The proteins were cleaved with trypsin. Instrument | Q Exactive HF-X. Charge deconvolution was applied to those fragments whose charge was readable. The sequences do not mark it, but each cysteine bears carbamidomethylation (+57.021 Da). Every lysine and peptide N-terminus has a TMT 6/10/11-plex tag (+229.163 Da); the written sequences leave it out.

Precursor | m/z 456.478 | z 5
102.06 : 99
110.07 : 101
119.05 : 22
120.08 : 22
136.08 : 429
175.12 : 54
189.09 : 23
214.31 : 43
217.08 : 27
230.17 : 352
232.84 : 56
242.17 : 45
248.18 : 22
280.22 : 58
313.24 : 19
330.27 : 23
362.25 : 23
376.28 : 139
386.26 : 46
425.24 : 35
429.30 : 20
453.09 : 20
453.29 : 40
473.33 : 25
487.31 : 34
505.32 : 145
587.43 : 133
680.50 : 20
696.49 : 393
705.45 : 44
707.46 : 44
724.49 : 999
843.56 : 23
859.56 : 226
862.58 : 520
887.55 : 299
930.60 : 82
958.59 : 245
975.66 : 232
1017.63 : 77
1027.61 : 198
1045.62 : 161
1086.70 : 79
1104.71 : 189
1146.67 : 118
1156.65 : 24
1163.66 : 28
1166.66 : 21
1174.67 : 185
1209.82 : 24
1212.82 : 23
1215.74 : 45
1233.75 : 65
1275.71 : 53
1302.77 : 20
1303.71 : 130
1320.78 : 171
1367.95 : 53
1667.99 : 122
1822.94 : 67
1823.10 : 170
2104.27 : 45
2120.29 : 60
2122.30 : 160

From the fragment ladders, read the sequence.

The 5+ precursor ion, m/z 456.478, has neutral mass 2277.354 Da.

y series | from C-terminus | start H2O + H+ (19.018):
y1 376.28: +357.26 = K(+229.16)
y2 505.32: +129.04 = E
y3 862.58: +357.26 = K(+229.16)
y4 975.66: +113.08 = L/I
y5 1104.71: +129.05 = E
y6 1233.75: +129.04 = E
y7 1320.78: +87.03 = S
Interval from the last y ion to the full peptide (MH+): 957.58 = a stretch of undetermined residues

The b series goes from the N-terminus, and its starting value is a proton (1.007):
b1 587.43: +586.42 = K(+229.16) with the terminal +229.16
b2 724.49: +137.06 = H
b3 887.55: +163.06 = Y
b4 958.59: +71.04 = A
b5 1045.62: +87.03 = S
b6 1174.67: +129.05 = E
b7 1303.71: +129.04 = E

Sequence matched: KHYASEEIKEK (theoretical mass 2277.350 Da). The masses do not tell L from I, so that choice is not read from the ladders.

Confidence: 0.99
Fragment assignments:
102.06 imm. E
110.07 imm. H
136.08 imm. Y
189.09 int. SE-CO
217.08 int. SE
230.17 tag ion
242.17 b2+++
376.28 y1+
487.31 y2-H2O+
505.32 y2+
587.43 b1+
696.49 a2+
707.46 b2-NH3+
724.49 b2+
859.56 a3+
862.58 y3+
887.55 b3+
930.60 a4+
958.59 b4+
975.66 y4+
1017.63 a5+
1027.61 b5-H2O+
1045.62 b5+
1086.70 y5-H2O+
1104.71 y5+
1146.67 a6+
1156.65 b6-H2O+
1174.67 b6+
1215.74 y6-H2O+
1233.75 y6+
1275.71 a7+
1302.77 y7-H2O+
1303.71 b7+
1320.78 y7+